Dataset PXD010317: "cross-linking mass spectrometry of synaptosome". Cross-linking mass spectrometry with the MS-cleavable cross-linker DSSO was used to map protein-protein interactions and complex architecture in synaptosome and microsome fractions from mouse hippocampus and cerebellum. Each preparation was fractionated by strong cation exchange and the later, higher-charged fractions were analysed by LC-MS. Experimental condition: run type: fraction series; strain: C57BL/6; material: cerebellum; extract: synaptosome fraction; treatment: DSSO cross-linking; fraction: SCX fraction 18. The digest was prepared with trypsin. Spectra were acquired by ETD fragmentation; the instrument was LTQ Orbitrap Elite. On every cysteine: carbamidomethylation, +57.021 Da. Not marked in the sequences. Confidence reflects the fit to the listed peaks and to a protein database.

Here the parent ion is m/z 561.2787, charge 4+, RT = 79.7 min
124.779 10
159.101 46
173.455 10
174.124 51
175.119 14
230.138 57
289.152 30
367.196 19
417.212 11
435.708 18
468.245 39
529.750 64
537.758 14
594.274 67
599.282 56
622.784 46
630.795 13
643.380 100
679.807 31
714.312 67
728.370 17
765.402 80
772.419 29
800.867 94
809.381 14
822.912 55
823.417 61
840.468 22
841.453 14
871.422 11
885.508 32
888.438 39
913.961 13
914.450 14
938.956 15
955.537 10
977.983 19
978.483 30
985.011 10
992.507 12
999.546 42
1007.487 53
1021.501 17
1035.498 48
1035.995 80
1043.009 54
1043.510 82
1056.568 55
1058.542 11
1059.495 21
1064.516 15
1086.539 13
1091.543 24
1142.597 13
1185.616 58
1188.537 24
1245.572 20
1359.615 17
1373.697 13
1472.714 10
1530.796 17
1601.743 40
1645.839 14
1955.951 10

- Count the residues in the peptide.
  The peptide is 20 residues long.

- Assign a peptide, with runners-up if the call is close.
  VGDQIIEINGESTRDMTHAR
Posterior probability: 99%
Other possibilities: none found

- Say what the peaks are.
  z1 at 159.101, c2 at 174.124, y1 at 175.119, z2 at 230.138, c3 at 289.152, z3 at 367.196, c4 at 417.212, z7++ at 435.708, z4 at 468.245, z9++ at 529.750, z10++ at 594.274, z5 at 599.282, z11++ at 622.784, c6 at 643.380, z12++ at 679.807, z6 at 714.312, c14++ at 765.402, c7 at 772.419, z14++ at 800.867, c15++ at 822.912, c15++ 13C at 823.417, z7+H at 871.422, c8 at 885.508, c16++ at 888.438, z16++ at 913.961, c17++ at 938.956, z17++ at 977.983, z17++ 13C at 978.483, c9 at 999.546, c18++ at 1007.487, z18++ at 1035.498, z18++ 13C at 1035.995, c19++ at 1043.009, c19++ 13C at 1043.510, c10 at 1056.568, c11 at 1185.616, z11+H at 1245.572, z12+H at 1359.615, c13 at 1373.697, z14+H at 1601.743

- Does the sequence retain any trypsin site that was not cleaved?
  Missed cleavages: 1; C-terminal to R14.

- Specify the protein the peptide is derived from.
  Membrane-associated guanylate kinase, WW and PDZ domain-containing protein 2 (Magi2, Q9WVQ1), residues 1182 to 1201 (shared; other genes: 1).

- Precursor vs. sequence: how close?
  The theoretical m/z is 561.2775, which gives an error of +2.2 ppm.

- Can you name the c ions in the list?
  c2, c3, c4, c6, c7, c8, c9, c10, c11, c13, c14, c15, c16, c17, c18 and c19.